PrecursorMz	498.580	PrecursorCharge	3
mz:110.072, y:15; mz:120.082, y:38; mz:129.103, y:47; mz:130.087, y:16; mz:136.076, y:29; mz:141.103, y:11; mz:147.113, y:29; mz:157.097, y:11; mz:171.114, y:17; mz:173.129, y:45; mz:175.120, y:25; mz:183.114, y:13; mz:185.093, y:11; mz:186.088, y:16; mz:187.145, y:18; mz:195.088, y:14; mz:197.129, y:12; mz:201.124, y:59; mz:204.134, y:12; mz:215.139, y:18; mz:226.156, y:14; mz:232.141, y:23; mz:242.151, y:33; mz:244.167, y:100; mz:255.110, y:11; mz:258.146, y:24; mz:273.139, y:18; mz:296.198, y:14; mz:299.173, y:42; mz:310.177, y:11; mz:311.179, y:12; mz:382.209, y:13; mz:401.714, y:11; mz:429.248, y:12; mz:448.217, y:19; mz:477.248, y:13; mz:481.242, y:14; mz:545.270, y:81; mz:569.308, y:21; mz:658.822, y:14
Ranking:
1) LSNRP[Oxidation]AFM[Oxidation]PSEGR (prob. 0.65)
Identified fragments:
mz:110.072, y:15, assignment:none; mz:120.082, y:38, assignment:immonium F; mz:129.103, y:47, assignment:none; mz:130.087, y:16, assignment:none; mz:136.076, y:29, assignment:none; mz:141.103, y:11, assignment:none; mz:147.113, y:29, assignment:none; mz:157.097, y:11, assignment:none; mz:171.114, y:17, assignment:none; mz:173.129, y:45, assignment:a2+; mz:175.120, y:25, assignment:y1+; mz:183.114, y:13, assignment:b2-H2O+; mz:185.093, y:11, assignment:none; mz:186.088, y:16, assignment:none; mz:187.145, y:18, assignment:none; mz:195.088, y:14, assignment:none; mz:197.129, y:12, assignment:none; mz:201.124, y:59, assignment:b2+; mz:204.134, y:12, assignment:none; mz:215.139, y:18, assignment:none; mz:226.156, y:14, assignment:none; mz:232.141, y:23, assignment:y2+; mz:242.151, y:33, assignment:none; mz:244.167, y:100, assignment:none; mz:255.110, y:11, assignment:none; mz:258.146, y:24, assignment:none; mz:273.139, y:18, assignment:y5++; mz:296.198, y:14, assignment:none; mz:299.173, y:42, assignment:none; mz:310.177, y:11, assignment:none; mz:311.179, y:12, assignment:none; mz:382.209, y:13, assignment:none; mz:401.714, y:11, assignment:b7++; mz:429.248, y:12, assignment:none; mz:448.217, y:19, assignment:y4+; mz:477.248, y:13, assignment:prec-CH4SO+++; mz:481.242, y:14, assignment:none; mz:545.270, y:81, assignment:y5+; mz:569.308, y:21, assignment:none; mz:658.822, y:14, assignment:none

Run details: Sample origin: Homo sapiens. Cleaved with trypsin. Acquired on Q Exactive with HCD.